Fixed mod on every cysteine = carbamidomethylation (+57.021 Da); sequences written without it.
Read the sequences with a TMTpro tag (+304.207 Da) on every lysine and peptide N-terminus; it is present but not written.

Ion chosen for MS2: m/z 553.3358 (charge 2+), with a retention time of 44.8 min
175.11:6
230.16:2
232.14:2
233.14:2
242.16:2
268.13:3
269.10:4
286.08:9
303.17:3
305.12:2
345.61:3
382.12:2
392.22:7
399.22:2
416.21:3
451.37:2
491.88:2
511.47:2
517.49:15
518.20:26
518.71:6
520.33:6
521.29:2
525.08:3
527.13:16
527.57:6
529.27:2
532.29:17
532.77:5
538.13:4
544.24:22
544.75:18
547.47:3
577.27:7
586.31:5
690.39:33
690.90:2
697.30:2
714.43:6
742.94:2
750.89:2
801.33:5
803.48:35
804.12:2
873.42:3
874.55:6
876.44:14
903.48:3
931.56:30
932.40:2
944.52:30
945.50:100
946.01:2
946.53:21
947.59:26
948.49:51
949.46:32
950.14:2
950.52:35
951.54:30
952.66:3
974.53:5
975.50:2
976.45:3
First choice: SQGLIQR - high, 99%
Chemical formula: C41[13C]7H85N13[15N]2O14; Calculated mass: 1104.6576 Da; Precursor mass error: -0.5 ppm; Matched intensity: 25%; Bond coverage: 6 of 6; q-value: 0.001; Residues the ladder does not order: none
Marked peaks: 175.11 = y1, 286.08 = y2-NH3, 303.17 = y2, 392.22 = b1, 399.22 = y3-NH3, 416.21 = y3, 520.33 = b2, 521.29 = b2 M+1, 544.24 = precursor-H2O++, 577.27 = b3, 586.31 = y5, 690.39 = b4, 697.30 = y6-NH3, 714.43 = y6, 803.48 = b5, 931.56 = b6, 932.40 = b6 M+1

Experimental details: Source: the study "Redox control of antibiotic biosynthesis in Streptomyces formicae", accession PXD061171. Taxonomy: Streptomyces formicae. Sample conditions: material: whole-cell biomass; medium: SFM agar; time: 5 days growth. enzyme=trypsin. The instrument was Orbitrap Eclipse, and the fragmentation method was CID. Low-resolution MS/MS; allow 0.5 m/z on fragment masses.